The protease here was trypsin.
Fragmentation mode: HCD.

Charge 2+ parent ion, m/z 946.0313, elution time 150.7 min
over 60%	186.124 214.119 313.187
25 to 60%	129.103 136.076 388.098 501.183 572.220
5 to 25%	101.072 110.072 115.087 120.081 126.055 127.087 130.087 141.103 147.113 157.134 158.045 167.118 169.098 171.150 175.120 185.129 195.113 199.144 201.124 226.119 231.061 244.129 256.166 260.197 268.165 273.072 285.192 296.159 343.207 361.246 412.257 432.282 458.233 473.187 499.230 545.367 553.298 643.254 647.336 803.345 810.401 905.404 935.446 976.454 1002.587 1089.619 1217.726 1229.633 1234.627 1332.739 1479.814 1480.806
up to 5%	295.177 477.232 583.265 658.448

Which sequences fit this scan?
* NVVVFDKSSEQILATLK - 99%

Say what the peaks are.
147.113 is y1; 260.197 is y2; 361.246 is y3; 432.282 is y4; 545.367 is y5; 658.448 is y6; 1002.587 is y9; 1089.619 is y10; 1332.739 is y12; 1479.814 is y13; 214.119 is b2; 313.187 is b3; 412.257 is b4; 129.103 is y1-H2O; 130.087 is y1-NH3; 295.177 is b3-H2O; 296.159 is b3-NH3; 186.124 is a2; 285.192 is a3; 157.134 is int LA-CO; 171.150 is int VV-CO; 185.129 is int LA; 199.144 is int VV; 244.129 is int DK; 101.072 is imm Q; 120.081 is imm F; 1480.806 is y13 iso1

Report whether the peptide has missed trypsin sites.
Missed after K7; count 1.